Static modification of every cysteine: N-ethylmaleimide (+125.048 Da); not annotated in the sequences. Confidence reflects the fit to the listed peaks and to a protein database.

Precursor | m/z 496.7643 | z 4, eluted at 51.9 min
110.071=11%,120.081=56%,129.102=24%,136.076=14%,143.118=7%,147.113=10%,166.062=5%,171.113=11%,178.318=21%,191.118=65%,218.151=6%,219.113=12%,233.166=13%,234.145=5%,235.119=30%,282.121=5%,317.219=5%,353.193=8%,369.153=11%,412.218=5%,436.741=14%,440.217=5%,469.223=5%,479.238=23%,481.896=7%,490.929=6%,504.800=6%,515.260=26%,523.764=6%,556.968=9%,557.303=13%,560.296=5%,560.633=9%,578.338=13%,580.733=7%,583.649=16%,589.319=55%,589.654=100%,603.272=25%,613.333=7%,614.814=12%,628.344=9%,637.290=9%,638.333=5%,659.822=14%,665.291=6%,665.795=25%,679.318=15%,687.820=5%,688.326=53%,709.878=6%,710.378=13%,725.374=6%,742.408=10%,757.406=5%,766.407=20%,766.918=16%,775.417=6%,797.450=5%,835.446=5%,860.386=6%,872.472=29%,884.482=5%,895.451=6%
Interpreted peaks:
y1 +K: 147.113
y2 +A: 218.151
y3 +V: 317.219
y7: 775.417
y8 +P: 872.472
y8(2+): 436.741
y13(2+): 709.878
y14(2+) +L: 766.407
y15(3+) +H: 556.968
y16(3+) +P: 589.319
y17(3+) +F: 638.333
b2 +AF: 219.113
y1-H2O: 129.102
y7-H2O: 757.406
a2: 191.118
imm(H): 110.071
imm(F): 120.081
y15(3+) 13C: 557.303
y16(3+) 13C: 589.654
Best candidate: AFPHLTTSEKPTLEDVAK, near certain
Modified residues: none
Monoisotopic mass: 1983.0313 Da
Error: -1.6 ppm
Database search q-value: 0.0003
Measured neutral mass: 1983.028 Da

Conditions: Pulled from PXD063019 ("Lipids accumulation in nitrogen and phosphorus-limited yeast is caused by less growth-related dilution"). Organisms in this study: Yarrowia lipolytica and Rhodotorula toruloides. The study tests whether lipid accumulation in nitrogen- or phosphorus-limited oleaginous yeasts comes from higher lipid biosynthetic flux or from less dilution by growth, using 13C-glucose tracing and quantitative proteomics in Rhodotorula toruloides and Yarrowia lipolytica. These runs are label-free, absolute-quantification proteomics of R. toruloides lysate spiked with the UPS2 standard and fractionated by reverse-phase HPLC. Sample details: strain: IFO0880; material: cells; method: label-free data-dependent acquisition, Orbitrap Fusion Lumos. Protease used: trypsin. For these spectra the fragmentation method was HCD.